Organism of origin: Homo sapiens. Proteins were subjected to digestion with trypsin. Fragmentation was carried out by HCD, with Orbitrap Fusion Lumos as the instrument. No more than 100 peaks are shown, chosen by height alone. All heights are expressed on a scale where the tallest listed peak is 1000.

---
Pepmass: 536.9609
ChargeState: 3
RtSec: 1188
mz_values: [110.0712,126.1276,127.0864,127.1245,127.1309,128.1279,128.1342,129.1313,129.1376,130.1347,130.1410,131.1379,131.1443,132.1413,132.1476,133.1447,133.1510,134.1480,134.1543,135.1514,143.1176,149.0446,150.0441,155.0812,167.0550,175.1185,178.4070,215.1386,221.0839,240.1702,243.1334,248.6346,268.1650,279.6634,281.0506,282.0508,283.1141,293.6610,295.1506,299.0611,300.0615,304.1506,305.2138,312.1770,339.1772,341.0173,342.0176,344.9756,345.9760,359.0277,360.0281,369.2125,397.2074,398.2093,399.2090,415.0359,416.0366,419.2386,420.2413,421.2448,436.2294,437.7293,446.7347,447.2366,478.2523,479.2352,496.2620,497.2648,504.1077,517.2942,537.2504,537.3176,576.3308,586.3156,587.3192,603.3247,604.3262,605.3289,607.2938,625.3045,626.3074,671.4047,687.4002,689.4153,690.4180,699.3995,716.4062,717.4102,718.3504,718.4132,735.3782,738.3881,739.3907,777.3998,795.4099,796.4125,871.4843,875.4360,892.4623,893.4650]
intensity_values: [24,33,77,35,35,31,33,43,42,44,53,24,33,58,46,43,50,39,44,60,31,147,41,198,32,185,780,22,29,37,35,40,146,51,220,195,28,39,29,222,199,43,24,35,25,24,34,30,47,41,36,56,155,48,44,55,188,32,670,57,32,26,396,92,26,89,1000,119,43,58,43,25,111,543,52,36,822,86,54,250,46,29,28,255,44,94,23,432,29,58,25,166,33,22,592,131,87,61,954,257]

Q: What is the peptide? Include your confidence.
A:
* [TMTpro]-DPSLPGLEPSHR, probability 0.99

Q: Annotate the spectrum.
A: 110.0712 immonium H, 126.1276 reporter, 127.0864 int. PG-CO, 127.1245 reporter, 127.1309 reporter, 128.1279 reporter, 128.1342 reporter, 129.1313 reporter, 129.1376 reporter, 130.1347 reporter, 130.1410 reporter, 131.1379 reporter, 131.1443 reporter, 132.1413 reporter, 132.1476 reporter, 133.1447 reporter, 133.1510 reporter, 134.1480 reporter, 134.1543 reporter, 135.1514 reporter, 155.0812 int. PG, 175.1185 y1, 215.1386 int. LE-CO, 243.1334 int. LE, 248.6346 y4(2+), 268.1650 int. LPG, 295.1506 y2-NH3, 304.1506 y5-H2O(2+), 305.2138 tag ion, 312.1770 y2, 397.2074 int. PGLE, 398.2093 int. PGLE 13C, 420.2413 b1, 421.2448 b1 13C, 437.7293 y8-H2O(2+), 446.7347 y8(2+), 447.2366 y8(2+) 13C, 478.2523 y4-H2O, 479.2352 y4-NH3, 496.2620 y4, 497.2648 y4 13C, 517.2942 b2, 576.3308 a3, 586.3156 b3-H2O, 587.3192 b3-H2O 13C, 604.3262 b3, 605.3289 b3 13C, 607.2938 y5-H2O, 625.3045 y5, 626.3074 y5 13C, 689.4153 a4, 690.4180 a4 13C, 699.3995 b4-H2O, 717.4102 b4, 718.4132 b4 13C, 738.3881 y6, 739.3907 y6 13C, 777.3998 y7-H2O, 795.4099 y7, 796.4125 y7 13C, 871.4843 b6, 875.4360 y8-NH3, 892.4623 y8, 893.4650 y8 13C